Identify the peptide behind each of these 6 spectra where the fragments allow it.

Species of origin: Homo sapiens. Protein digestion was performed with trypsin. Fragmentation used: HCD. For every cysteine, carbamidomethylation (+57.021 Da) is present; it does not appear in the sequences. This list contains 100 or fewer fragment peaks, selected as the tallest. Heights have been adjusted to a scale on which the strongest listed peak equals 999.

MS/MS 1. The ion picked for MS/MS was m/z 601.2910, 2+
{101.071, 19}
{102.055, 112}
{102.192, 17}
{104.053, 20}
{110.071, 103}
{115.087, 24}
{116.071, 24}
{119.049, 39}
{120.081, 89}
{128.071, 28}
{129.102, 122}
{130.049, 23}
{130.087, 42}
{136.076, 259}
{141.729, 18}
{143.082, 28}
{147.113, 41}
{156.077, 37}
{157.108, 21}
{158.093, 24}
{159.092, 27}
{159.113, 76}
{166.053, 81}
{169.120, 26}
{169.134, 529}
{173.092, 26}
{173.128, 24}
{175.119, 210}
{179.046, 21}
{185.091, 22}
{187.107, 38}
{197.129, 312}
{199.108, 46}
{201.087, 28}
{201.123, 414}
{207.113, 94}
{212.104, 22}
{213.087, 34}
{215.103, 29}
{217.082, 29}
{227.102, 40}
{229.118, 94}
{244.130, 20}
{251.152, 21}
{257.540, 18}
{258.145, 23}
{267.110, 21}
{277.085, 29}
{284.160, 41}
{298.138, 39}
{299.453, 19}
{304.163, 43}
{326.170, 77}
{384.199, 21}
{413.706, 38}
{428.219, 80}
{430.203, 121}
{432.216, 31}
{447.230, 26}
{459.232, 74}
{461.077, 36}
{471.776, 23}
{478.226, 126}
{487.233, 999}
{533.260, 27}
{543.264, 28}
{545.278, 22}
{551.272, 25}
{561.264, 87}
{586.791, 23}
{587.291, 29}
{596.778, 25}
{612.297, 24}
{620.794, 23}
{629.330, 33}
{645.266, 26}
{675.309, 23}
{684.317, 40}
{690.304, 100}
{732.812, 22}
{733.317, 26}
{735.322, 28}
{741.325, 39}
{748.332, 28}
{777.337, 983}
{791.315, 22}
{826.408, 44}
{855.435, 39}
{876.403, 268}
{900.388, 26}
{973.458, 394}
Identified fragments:
y(8)++	487.233
y(6)	777.337
int(PV-CO)	169.134
a(2)	201.123
y(8)	973.458
int(PV)	197.129
y(7)	876.403
y(1)	175.119
y(8)-H2O++	478.226
immonium E	102.055
y(5)	690.304
b(2)	229.118
y(4)	561.264
b(3)	326.170
int(VS-CO)	159.113
y(2)	304.163
int(PVS)	284.160
int(VS)	187.107
y(3)	432.216
int(SE)	217.082
y(1)-NH3	158.093
y(1)-H2O	157.108
immonium Q	101.071
Leading candidate: DLPVSEQ(+0.98)QER (0.80); alternatively DLPVSEQQ(+0.98)ER (0.15)
From protein: 26S proteasome non-ATPase regulatory subunit 13 (PSMD13, Q9UNM6)

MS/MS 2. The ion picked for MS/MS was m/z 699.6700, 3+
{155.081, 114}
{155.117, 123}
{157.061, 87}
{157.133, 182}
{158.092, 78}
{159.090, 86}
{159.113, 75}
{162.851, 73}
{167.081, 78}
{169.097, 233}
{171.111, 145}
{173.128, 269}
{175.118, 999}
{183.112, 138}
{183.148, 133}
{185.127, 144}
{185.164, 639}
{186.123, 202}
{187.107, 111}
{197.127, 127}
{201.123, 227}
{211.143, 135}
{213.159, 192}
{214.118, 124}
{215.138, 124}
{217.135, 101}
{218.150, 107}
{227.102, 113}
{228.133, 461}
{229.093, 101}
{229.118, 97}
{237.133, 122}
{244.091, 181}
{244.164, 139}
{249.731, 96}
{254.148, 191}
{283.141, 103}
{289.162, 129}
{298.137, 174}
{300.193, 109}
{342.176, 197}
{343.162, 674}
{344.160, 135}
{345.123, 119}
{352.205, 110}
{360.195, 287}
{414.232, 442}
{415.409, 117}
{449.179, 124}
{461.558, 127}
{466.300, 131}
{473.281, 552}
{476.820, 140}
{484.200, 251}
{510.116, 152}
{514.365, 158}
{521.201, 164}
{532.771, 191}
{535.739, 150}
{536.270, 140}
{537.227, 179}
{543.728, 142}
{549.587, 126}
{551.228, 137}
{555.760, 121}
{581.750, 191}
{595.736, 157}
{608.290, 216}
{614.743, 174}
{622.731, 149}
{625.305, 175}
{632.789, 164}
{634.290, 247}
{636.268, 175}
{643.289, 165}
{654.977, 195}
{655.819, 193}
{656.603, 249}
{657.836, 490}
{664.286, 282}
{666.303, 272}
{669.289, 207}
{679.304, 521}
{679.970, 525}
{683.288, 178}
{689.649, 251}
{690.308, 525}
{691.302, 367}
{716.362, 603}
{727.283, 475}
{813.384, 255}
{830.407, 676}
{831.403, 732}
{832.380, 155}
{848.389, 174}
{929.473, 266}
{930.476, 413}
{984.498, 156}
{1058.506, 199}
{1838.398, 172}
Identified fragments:
y(1)	175.118
y(7)	830.407
b(3)	343.162
y(6)	716.362
y(4)	473.281
b(2)	228.133
y(3)	360.195
y(8)	929.473
y(7)-NH3	813.384
int(PAEGE)	484.200
y(9)	1058.506
int(PAE)	298.137
y(2)	289.162
y(1)-NH3	158.092
Leading candidate: INN(+0.98)VPAEGENEVNNELANR (0.45); alternatively INNVPAEGENEVNNELANR isolated at M+1 (0.20); alternatively INNVPAEGEN(+0.98)EVNNELANR (0.20); alternatively IN(+0.98)NVPAEGENEVNNELANR (0.15)
From protein: CYFIP-related Rac1 interactor B (CYRIB, Q9NUQ9)

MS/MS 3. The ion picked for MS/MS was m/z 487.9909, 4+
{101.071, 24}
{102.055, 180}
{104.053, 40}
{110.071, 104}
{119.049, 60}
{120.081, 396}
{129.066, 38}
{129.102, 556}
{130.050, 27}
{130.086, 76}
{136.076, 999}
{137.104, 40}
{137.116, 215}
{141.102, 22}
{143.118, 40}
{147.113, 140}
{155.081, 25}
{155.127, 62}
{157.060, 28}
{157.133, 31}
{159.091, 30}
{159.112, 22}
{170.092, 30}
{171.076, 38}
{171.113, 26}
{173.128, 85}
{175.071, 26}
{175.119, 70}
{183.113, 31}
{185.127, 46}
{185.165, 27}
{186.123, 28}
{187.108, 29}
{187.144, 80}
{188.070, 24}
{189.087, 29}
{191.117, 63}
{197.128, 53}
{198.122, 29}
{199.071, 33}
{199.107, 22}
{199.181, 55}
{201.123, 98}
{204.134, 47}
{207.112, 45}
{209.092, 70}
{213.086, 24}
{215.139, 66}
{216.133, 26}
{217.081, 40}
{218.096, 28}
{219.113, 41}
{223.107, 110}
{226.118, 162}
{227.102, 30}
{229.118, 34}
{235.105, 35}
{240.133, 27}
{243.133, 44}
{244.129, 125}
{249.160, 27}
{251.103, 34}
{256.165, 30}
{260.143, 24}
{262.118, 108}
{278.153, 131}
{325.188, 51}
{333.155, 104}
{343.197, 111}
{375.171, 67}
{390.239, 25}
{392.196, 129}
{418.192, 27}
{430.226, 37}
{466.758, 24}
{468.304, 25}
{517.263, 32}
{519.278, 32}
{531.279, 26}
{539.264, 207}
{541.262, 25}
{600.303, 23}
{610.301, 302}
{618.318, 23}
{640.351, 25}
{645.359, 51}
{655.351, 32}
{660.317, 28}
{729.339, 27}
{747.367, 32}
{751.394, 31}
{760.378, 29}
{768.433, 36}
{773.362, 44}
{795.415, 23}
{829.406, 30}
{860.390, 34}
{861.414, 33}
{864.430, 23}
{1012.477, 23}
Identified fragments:
immonium Y	136.076
y(1)-H2O	129.102
immonium F	120.081
y(5)	610.301
y(4)	539.264
immonium E	102.055
b(2)-H2O	226.118
y(1)	147.113
y(2)	278.153
y(3)	392.196
b(2)	244.129
b(3)	343.197
int(SY-CO)	223.107
int(FN)	262.118
int(AFN)	333.155
int(SL)	201.123
int(SL-CO)	173.128
y(1)-NH3	130.086
y(3)-NH3	375.171
int(LE-CO)	215.139
int(AF-CO)	191.117
b(3)-H2O	325.188
b(6)	645.359
int(YA-CO)	207.112
y(6)	773.362
int(LE)	243.133
int(AF)	219.113
int(ES)	217.081
immonium M	104.053
b(4)	430.226
int(YA)	235.105
int(SY)	251.103
y(7)	860.390
int(ES-H2O)	199.071
b(5)	517.263
int(SL-H2O)	183.113
b(2)-NH3	227.102
b(8)-H2O	829.406
b(7)	760.378
int(VS)	187.108
int(ES-CO)	189.087
int(SS-H2O)	157.060
int(SSKN(+0.98))	418.192
int(SS)	175.071
a(2)	216.133
y(2)-H2O	260.143
int(VS-CO)	159.112
Leading candidate: DKVSSKN(+0.98)SLESYAFNMK (0.95)
Theoretical neutral mass: 1947.9248 Da; Cleavages seen: 13 of 16; From protein: Heat shock cognate 71 kDa protein (HSPA8, P11142)

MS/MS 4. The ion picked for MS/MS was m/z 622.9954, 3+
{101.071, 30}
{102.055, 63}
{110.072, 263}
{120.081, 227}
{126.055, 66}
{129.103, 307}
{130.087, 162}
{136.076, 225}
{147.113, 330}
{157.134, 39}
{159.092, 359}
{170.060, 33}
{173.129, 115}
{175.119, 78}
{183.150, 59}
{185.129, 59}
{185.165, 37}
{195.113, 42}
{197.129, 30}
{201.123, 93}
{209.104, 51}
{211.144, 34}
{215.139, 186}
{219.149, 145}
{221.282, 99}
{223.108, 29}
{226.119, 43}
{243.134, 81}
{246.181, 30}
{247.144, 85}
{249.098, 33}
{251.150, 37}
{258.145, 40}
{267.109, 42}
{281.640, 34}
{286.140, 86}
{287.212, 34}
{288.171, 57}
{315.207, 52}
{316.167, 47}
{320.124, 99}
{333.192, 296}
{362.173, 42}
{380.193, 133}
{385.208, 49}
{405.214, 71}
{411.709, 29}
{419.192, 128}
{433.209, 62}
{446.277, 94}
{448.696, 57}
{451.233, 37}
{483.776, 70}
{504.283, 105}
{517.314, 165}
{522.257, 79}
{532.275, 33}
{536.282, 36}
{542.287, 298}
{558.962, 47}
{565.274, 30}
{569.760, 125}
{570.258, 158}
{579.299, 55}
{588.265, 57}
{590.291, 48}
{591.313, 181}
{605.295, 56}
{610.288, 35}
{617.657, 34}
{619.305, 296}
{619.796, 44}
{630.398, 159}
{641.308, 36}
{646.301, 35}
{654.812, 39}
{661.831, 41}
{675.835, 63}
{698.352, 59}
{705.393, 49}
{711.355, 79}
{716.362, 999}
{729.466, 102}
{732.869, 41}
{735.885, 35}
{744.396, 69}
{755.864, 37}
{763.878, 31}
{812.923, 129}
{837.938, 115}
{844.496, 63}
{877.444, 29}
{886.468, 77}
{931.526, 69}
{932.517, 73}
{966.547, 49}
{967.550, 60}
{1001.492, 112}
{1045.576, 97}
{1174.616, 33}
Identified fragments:
immonium W	159.092
y(1)	147.113
y(1)-H2O	129.103
y(14)+++	542.287
y(2)	333.192
immonium H	110.072
a(2)	215.139
y(4)	517.314
y(1)-NH3	130.087
y(5)	630.398
b(10)++ M+1	570.258
b(3)	380.193
y(14)++	812.923
b(10)++	569.760
y(6)	729.466
y(9)	1045.576
y(3)	446.277
b(2)	243.134
b(13)++	711.355
y(13)++	744.396
y(8)	931.526
b(12)++	675.835
immonium E	102.055
y(7)	844.496
y(10)-NH3++	579.299
y(2)-NH3	316.167
b(4)++	226.119
b(4)	451.233
b(11)-H2O++	610.288
y(13)-NH3++	735.885
y(10)	1174.616
b(5)	565.274
y(15)++	877.444
b(7)++	411.709
Leading candidate: LEHANKENSDVIALWK (0.99)
Theoretical neutral mass: 1865.9636 Da; Cleavages seen: 15 of 15; From protein: CAP-Gly domain-containing linker protein 1 (CLIP1, P30622)

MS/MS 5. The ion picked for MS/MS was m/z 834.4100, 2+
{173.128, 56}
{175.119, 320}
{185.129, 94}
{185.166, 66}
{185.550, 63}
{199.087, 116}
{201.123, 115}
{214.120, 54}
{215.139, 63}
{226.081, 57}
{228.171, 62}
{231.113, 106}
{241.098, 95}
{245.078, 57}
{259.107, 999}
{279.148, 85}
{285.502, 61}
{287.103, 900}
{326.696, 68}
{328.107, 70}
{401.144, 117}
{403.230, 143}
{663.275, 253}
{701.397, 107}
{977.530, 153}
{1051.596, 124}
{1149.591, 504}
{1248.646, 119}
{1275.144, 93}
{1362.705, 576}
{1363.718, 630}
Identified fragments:
y(12) M+1	1363.718
y(12)	1362.705
y(10)	1149.591
y(1)	175.119
y(8)	977.530
y(3)	403.230
y(11)	1248.646
y(6)	701.397
Leading candidate: (+43.01)-DFNVGDYIQAVLDR (0.90)
Theoretical neutral mass: 1666.7951 Da; Cleavages seen: 7 of 13; From protein: Glycogen phosphorylase, liver form (PYGL, P06737)

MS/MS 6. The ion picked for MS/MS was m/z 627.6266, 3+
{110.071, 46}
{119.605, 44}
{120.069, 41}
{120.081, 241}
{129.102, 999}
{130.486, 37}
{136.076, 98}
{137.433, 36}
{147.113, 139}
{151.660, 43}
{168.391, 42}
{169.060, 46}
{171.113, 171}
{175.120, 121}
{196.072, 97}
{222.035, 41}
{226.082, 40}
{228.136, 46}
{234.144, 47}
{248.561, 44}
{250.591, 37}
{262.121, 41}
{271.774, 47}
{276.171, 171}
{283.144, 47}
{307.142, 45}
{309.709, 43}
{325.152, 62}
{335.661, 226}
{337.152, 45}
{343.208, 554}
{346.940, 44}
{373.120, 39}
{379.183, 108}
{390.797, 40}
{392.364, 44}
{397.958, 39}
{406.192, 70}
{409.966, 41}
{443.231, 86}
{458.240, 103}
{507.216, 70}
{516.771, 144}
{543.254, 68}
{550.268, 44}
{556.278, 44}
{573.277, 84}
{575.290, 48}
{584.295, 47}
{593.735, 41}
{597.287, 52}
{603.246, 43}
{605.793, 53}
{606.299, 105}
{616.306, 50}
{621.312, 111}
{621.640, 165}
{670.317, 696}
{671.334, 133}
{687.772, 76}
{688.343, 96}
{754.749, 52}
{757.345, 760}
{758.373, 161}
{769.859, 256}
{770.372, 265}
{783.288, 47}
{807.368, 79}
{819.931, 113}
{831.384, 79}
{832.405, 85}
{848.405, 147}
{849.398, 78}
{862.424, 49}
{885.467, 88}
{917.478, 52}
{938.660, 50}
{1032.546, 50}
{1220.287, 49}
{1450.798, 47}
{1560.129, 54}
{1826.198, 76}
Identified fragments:
y(7)	757.345
y(6)	670.317
y(3)	343.208
y(13)++	769.859
immonium F	120.081
y(6)++	335.661
prec-H2O+++	621.640
y(1)	175.120
y(7)++	379.183
b(10)++	606.299
y(4)	458.240
immonium Y	136.076
y(8)++	443.231
b(10)-H2O++	597.287
y(15)++	862.424
y(14)+++	556.278
b(5)-H2O	603.246
Leading candidate: (+43.01)-NGKYDLDFKSPDDPAR (0.99)
Theoretical neutral mass: 1879.8701 Da; Cleavages seen: 9 of 15; From protein: Beta-enolase (ENO3, P13929)